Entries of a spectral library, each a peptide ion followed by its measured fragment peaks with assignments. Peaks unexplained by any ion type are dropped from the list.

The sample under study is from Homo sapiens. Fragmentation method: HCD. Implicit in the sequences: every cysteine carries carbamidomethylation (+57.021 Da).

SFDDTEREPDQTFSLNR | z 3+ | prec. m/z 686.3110
  101.071  0.07 "immonium Q"
  120.081  0.23 "immonium F"
  175.119  0.08 "y1"
  203.102  0.07 "int TE-CO"
  207.112  1.00 "a2"
  213.086  0.08 "int PD"
  231.096  0.06 "int TE"
  235.107  0.19 "b2"
  350.134  0.06 "b3"
  489.278  0.13 "y4"
  636.346  0.14 "y5"
  681.839  0.06 "y11²⁺"
  737.393  0.14 "y6"
  796.885  0.19 "y13²⁺"
  845.396  0.06 "y14-H2O²⁺"
  848.427  0.04 "y7-NH3"
  854.398  0.21 "y14²⁺"
  865.453  0.08 "y7"
  902.908  0.11 "y15-H2O²⁺"
  903.406  0.16 "y15-NH3²⁺"
  911.912  0.66 "y15²⁺"
Confidence in the match: 0.99

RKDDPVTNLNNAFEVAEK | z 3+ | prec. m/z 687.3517
  147.113  0.35 "y1"
  347.192  0.29 "y3"
  446.262  0.26 "y4"
  455.226  0.31 "b8-NH3²⁺"
  463.738  0.25 "b8²⁺"
  515.259  1.00 "b4"
  520.280  0.28 "b9²⁺"
  711.377  0.34 "b6"
  722.369  0.71 "y6"
  793.411  0.55 "y7"
  907.456  0.55 "y8"
  926.465  0.34 "b8"
  1021.497  0.93 "y9"
Confidence in the match: 0.99

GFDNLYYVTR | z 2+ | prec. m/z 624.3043
  120.081  0.30 "immonium F"
  136.075  0.03 "immonium Y"
  175.118  0.09 "y1"
  177.102  0.43 "a2"
  205.096  0.14 "b2"
  230.076  0.09 "int DN"
  259.139  0.05 "y2-NH3"
  276.166  0.11 "y2"
  320.123  0.07 "b3"
  327.133  0.03 "int YY"
  343.160  0.04 "int DNL"
  358.206  0.02 "y3-NH3"
  375.234  0.13 "y3"
  417.139  0.07 "b4-NH3"
  434.165  0.04 "b4"
  519.253  0.03 "a5"
  530.223  0.07 "b5-NH3"
  538.297  0.51 "y4"
  547.250  0.05 "b5"
  684.337  0.02 "y5-NH3"
  701.359  1.00 "y5"
  814.443  0.19 "y6"
  911.456  0.03 "y7-NH3"
  928.485  0.22 "y7"
  1026.486  0.09 "y8-NH3"
  1043.511  0.32 "y8"
Confidence in the match: 0.99

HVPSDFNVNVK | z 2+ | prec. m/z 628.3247
  110.072  0.30 "immonium H"
  120.081  0.04 "immonium F"
  129.102  0.10 "y1-H2O"
  130.087  0.03 "y1-NH3"
  147.113  0.08 "y1"
  209.140  1.00 "a2"
  237.135  0.71 "b2"
  300.119  0.03 "int PSD"
  313.187  0.07 "int VNV"
  360.224  0.04 "y3"
  447.189  0.03 "int PSDF"
  459.294  0.03 "y4"
  510.264  0.03 "y9²⁺"
  561.230  0.06 "int PSDFN"
  660.295  0.08 "int PSDFNV"
  720.401  0.06 "y6"
  835.428  0.03 "y7"
  1002.489  0.04 "y9-NH3"
  1019.517  0.59 "y9"
Confidence in the match: 0.99